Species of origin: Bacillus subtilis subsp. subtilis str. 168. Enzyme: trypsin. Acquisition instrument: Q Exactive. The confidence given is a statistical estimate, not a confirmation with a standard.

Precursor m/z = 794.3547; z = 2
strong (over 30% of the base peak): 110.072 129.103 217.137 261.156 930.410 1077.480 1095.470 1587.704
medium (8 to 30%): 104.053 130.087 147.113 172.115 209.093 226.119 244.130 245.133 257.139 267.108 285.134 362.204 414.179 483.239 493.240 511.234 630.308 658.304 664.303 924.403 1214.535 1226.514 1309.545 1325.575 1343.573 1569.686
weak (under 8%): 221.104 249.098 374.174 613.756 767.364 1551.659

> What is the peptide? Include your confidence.
1) MLEHFHEGNMTNK, probability 99%

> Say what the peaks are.
m/z 147.113: y1+
m/z 261.156: y2+
m/z 362.204: y3+
m/z 493.240: y4+
m/z 664.303: y6+
m/z 930.410: y8+
m/z 1077.480: y9+
m/z 1214.535: y10+
m/z 1343.573: y11+
m/z 245.133: b2+
m/z 374.174: b3+
m/z 511.234: b4+
m/z 658.304: b5+
m/z 924.403: b7+
m/z 1095.470: b9+
m/z 1226.514: b10+
m/z 613.756: b10++
m/z 129.103: y1-H2O+
m/z 130.087: y1-NH3+
m/z 244.130: y2-NH3+
m/z 1325.575: y11-H2O+
m/z 1309.545: b11-H2O+
m/z 217.137: a2+
m/z 483.239: a4+
m/z 630.308: a5+
m/z 1587.704: precursor+
m/z 249.098: EH-H2O internal
m/z 257.139: HF-CO internal
m/z 267.108: EH internal
m/z 285.134: HF internal
m/z 414.179: EHF internal
m/z 104.053: imm M
m/z 110.072: imm H

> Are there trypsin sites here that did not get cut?
Zero.

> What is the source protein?
Putative formate dehydrogenase YrhE (yrhE, Q795Y4), residues 833 to 845.